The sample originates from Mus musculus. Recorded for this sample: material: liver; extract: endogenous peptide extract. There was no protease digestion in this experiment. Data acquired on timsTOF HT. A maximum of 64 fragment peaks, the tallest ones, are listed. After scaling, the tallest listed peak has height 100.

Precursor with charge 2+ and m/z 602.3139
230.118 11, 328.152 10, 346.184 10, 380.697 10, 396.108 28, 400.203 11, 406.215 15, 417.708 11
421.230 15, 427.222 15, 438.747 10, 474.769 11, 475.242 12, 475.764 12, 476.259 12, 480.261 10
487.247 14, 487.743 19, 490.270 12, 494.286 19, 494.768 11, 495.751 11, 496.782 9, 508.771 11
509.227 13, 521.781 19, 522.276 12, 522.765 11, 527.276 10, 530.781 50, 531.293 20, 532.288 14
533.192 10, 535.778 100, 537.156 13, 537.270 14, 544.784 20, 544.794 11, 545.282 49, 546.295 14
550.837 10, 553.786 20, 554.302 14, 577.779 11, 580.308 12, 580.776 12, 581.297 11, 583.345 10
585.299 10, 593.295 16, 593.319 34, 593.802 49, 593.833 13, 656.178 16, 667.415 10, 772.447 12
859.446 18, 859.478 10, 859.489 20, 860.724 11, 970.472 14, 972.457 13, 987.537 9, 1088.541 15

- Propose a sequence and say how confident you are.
  DTQKRMVQTP (99%)

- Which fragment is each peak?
  328.15 = y3-NH3, 380.70 = b6 2+, 427.22 = y4-NH3, 535.78 = b9-H2O 2+, 544.78 = b9 2+, 544.79 = y9 2+, 593.30 = prec-H2O 2+, 593.80 = prec-NH3 2+, 859.45 = b7, 859.48 = y7, 970.47 = b8-NH3, 987.54 = y8, 1088.54 = b9

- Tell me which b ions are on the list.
  b6, b7 and b9.

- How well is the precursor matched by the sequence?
  m/z (calc) = 602.3112; error = +4.6 ppm.

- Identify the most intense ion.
  m/z 535.778 = b9-H2O 2+; the first 9 residues (DTQKRMVQT), charge 2+ after loss of water.

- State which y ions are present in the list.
  y7, y8 and y9.